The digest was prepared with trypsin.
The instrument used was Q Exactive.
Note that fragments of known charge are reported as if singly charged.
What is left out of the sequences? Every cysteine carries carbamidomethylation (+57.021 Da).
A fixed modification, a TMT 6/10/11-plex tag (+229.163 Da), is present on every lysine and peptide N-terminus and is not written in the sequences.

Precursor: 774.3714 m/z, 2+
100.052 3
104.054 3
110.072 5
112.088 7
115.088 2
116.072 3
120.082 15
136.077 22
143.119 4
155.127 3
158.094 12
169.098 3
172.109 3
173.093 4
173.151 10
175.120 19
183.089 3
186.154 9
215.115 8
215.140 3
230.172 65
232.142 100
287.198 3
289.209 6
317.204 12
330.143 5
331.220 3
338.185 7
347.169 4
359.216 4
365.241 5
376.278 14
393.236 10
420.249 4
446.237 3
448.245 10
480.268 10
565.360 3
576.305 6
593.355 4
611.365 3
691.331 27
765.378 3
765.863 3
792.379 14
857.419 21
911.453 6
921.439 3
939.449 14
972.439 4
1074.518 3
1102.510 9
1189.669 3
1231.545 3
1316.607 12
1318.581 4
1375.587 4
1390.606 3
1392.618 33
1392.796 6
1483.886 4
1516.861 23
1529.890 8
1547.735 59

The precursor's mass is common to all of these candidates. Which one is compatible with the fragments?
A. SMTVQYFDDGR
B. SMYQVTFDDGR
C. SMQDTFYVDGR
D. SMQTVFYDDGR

C = SMQDTFYVDGR. b and y ions that find a matching peak: 7 for A, 7 for B, 15 for C and 9 for D.

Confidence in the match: near certain, 99%
Labelled peaks: imm. M = 104.054, imm. R-NH3 = 112.088, imm. F = 120.082, imm. Y = 136.077, y1-NH3 = 158.094, y1 = 175.120, y2-NH3 = 215.115, cleaved tag = 230.172, y2 = 232.142, a1 = 289.209, b1 = 317.204, y3-NH3 = 330.143, y3 = 347.169, a2 = 420.249, y4 = 446.237, b2 = 448.245, b3 = 576.305, b4 = 691.331, parent-NH3++ = 765.863, b5 = 792.379, y7 = 857.419, a6 = 911.453, b6-H2O = 921.439, b6 = 939.449, y8 = 972.439, a7 = 1074.518, b7 = 1102.510, y10 = 1231.545, b9 = 1316.607, parent = 1547.735